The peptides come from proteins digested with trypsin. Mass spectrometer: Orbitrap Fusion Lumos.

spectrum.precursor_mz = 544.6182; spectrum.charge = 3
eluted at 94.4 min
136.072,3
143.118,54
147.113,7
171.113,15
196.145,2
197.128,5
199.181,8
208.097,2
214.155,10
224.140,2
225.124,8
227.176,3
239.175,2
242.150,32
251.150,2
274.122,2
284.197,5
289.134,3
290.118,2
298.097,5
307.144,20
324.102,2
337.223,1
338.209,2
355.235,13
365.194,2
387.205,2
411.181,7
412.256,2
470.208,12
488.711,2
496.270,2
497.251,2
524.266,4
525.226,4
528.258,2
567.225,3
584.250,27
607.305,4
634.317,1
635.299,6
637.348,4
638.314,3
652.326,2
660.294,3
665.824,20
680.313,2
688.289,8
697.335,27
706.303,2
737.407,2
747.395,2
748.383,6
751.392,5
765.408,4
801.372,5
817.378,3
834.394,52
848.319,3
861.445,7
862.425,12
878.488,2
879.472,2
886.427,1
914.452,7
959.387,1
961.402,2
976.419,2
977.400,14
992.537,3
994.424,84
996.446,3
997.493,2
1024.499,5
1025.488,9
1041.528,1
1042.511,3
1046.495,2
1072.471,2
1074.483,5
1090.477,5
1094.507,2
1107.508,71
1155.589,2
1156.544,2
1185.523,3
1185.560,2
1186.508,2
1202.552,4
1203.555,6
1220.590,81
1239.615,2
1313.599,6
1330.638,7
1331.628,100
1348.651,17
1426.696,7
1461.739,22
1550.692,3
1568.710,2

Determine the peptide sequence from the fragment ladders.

Taking the precursor at m/z 544.6182 with its charge of 3+, we get a neutral mass of 1630.833 Da.

y series (read from the C-terminus; start 19.018, water plus a proton):
y1 147.113: +128.095 = K
y2 307.144: +160.031 = C(+57.02)
y3 470.208: +163.064 = Y
y4 584.250: +114.042 = N
y5 697.335: +113.085 = L/I
y6 834.394: +137.059 = H
y7 994.424: +160.030 = C(+57.02)
y8 1107.508: +113.084 = L/I
y9 1220.590: +113.082 = L/I
y10 1348.651: +128.061 = Q
y11 1461.739: +113.088 = L/I
Last y ion to whole peptide (MH+): 170.10 = a mass that would fit A + V, or G + L/I

Stepping through the b ions from the N-terminus, beginning from a proton (1.007):
b2 171.113: +170.106 = a mass that would fit A + V, or G + L/I
b3 284.197: +113.084 = L/I
b4 412.256: +128.059 = Q

Combined: [gap 170.106]LQLLC[Carbamidomethyl]HLNYC[Carbamidomethyl]K. These steps give only the mass of each gap. L = Leu or Ile.

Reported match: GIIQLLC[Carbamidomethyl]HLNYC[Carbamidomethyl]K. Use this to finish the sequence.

GI weighs 170.106, for the gap of 170.106.
Its calculated mass is 1630.832 Da, and the precursor gives 1630.833.

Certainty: secure
Interpreted peaks:
143.118	a2
147.113	y1
171.113	b2
199.181	internal-II-28
214.155	internal-IQ-28
227.176	internal-II
242.150	internal-IQ
251.150	internal-HL
274.122	internal-LC[Carbamidomethyl]
284.197	b3
289.134	y2-18
290.118	y2-17
298.097	internal-C[Carbamidomethyl]H
307.144	y2
324.102	internal-YC[Carbamidomethyl]
355.235	internal-IIQ
365.194	internal-HLN
387.205	internal-LLC[Carbamidomethyl]
411.181	internal-LC[Carbamidomethyl]H
412.256	b4
470.208	y3
524.266	internal-LLC[Carbamidomethyl]H
525.226	internal-C[Carbamidomethyl]HLN
528.258	internal-HLNY
567.225	y4-17
584.250	y4
680.313	y5-17
697.335	y5
834.394	y6
977.400	y7-17
994.424	y7
1090.477	y8-17
1107.508	y8
1220.590	y9
1331.628	y10-17
1348.651	y10
1461.739	y11